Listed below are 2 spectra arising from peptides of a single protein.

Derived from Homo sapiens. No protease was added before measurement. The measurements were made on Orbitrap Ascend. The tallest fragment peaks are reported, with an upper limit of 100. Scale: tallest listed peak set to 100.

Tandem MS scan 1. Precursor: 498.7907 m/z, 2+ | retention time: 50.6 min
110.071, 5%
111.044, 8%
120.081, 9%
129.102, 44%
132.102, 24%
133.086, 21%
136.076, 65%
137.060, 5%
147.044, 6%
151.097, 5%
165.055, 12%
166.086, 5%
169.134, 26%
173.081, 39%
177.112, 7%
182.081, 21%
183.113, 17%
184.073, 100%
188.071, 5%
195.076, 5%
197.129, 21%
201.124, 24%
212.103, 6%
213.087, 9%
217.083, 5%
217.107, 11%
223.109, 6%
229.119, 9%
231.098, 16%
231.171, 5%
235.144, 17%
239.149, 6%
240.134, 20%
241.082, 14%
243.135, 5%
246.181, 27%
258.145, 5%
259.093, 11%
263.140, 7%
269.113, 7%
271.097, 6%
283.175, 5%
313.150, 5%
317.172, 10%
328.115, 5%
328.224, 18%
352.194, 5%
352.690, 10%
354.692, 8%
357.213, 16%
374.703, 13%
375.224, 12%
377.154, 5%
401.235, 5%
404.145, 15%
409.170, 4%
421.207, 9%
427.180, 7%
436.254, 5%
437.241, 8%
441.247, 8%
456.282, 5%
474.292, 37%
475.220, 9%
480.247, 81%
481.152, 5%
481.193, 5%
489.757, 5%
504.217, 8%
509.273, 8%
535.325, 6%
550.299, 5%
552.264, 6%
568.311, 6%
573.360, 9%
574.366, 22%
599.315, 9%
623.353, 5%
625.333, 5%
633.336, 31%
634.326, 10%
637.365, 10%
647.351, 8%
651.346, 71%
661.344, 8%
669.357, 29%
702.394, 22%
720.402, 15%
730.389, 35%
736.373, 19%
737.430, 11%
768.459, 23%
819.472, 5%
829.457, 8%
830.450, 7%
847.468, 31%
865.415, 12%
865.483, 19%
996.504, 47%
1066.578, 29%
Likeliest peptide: EVKPNTPVL
Conf.: almost certain
Lower-ranked matches: n/a
Assignments: 132.10 -> y1, 201.12 -> a2, 229.12 -> b2, 231.17 -> y2, 313.15 -> internal-PNT, 328.22 -> y3, 357.21 -> b3, 374.70 -> b7-H2O²⁺, 436.25 -> b4-H2O, 437.24 -> b4-NH3, 441.25 -> internal-KPNT, 509.27 -> internal-PNTPV, 550.30 -> b5-H2O, 568.31 -> b5, 651.35 -> b6-H2O, 669.36 -> b6, 768.46 -> y7, 847.47 -> b8-H2O, 865.48 -> b8

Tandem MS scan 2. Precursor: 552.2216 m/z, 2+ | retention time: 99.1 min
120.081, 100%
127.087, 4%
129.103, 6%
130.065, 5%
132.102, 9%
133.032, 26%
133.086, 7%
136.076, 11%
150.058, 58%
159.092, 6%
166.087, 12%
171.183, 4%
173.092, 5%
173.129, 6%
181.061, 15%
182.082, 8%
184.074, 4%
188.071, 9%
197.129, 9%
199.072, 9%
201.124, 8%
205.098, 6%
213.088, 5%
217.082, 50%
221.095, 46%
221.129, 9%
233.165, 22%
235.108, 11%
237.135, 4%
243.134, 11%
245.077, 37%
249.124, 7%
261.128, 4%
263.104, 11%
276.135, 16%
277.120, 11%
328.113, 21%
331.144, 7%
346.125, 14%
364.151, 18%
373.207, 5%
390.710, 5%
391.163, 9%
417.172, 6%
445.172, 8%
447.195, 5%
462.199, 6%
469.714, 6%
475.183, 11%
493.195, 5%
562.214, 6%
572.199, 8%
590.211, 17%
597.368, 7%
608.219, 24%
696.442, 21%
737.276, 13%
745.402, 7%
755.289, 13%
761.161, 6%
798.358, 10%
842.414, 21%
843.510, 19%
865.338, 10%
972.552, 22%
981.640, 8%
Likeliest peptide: DETFDFQAM
Conf.: almost certain
Lower-ranked matches: n/a
Assignments: 120.08 -> imm F, 150.06 -> y1, 217.08 -> a2, 221.10 -> y2, 221.13 -> internal-TF-CO, 235.11 -> internal-FD-CO, 245.08 -> b2, 249.12 -> internal-TF, 263.10 -> internal-FD, 276.14 -> internal-FQ, 328.11 -> b3-H2O, 331.14 -> y3-H2O, 346.13 -> b3, 364.15 -> internal-TFD, 391.16 -> internal-DFQ, 462.20 -> internal-DFQA, 475.18 -> b4-H2O, 493.20 -> b4, 590.21 -> b5-H2O, 608.22 -> b5, 737.28 -> b6-H2O, 755.29 -> b6, 865.34 -> b7-H2O

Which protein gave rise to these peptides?
Cytoplasmic dynein 1 heavy chain 1 (DYNC1H1, Q14204).